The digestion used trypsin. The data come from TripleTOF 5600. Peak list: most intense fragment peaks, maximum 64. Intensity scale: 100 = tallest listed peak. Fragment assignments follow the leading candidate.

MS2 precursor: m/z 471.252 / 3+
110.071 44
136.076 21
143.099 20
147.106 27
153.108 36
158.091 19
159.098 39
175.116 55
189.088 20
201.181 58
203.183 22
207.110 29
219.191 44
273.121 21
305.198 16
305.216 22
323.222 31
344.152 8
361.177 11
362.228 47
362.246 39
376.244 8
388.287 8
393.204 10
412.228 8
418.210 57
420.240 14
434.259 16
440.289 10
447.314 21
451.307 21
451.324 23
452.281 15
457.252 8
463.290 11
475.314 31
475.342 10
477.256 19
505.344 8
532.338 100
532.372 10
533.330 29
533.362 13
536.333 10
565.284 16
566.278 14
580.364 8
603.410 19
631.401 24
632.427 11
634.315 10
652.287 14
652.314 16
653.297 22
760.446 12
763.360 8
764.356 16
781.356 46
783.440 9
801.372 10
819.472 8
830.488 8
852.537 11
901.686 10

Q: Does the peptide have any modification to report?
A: Yes. To report: an iTRAQ 8-plex tag on the N-terminus.

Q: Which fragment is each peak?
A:
  532.338 b3
  418.210 y4
  175.116 y1
  362.228 b1
  781.356 y7
  475.314 b2
  631.401 b4
  447.314 a2
  273.121 y2-17
  603.410 a4
  158.091 y1-17
  652.314 y6
  760.446 b5
  361.177 y3
  344.152 y3-17

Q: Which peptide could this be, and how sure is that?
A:
#1 [iTRAQ8plex]-GLGVESFGADR | 99%

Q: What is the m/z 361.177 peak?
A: That peak, m/z 361.177, is y3: the last 3 residues (ADR), charge 1+.

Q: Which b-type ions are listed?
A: b1, b2, b3, b4 and b5.

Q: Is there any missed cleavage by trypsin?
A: There are none.